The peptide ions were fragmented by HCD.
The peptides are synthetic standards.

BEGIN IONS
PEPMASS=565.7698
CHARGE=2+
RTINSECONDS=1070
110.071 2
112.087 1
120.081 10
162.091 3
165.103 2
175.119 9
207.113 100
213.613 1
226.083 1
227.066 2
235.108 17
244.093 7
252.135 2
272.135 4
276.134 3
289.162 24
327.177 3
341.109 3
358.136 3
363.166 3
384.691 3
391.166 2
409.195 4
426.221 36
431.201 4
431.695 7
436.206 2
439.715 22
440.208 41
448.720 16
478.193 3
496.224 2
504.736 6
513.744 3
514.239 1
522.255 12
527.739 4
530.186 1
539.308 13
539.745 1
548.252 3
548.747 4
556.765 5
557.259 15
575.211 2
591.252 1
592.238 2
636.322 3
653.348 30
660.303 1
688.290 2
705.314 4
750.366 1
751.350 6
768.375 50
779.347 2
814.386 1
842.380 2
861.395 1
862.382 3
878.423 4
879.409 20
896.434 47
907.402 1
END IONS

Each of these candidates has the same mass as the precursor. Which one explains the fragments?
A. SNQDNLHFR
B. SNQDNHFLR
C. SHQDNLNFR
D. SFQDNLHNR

D, namely SFQDNLHNR.

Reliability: 0.99
What each peak is: 110.071: Imm-H, 112.087: Imm-R-NH3, 120.081: Imm-F, 175.119: y1, 207.113: a2, 235.108: b2, 244.093: int(QD), 272.135: y2-NH3, 276.134: int(FQ), 289.162: y2, 327.177: y5^2+, 358.136: int(QDN), 363.166: b3, 384.691: y6^2+, 409.195: y3-NH3, 426.221: y3, 439.715: y7-H2O^2+, 440.208: y7-NH3^2+, 448.720: y7^2+, 478.193: b4, 513.744: y8-NH3^2+, 522.255: y8^2+, 539.308: y4, 556.765: prec-H2O^2+, 557.259: prec-NH3^2+, 575.211: b5-NH3, 592.238: b5, 636.322: y5-NH3, 653.348: y5, 688.290: b6-NH3, 705.314: b6, 750.366: y6-H2O, 751.350: y6-NH3, 768.375: y6, 814.386: a7, 842.380: b7, 878.423: y7-H2O, 879.409: y7-NH3, 896.434: y7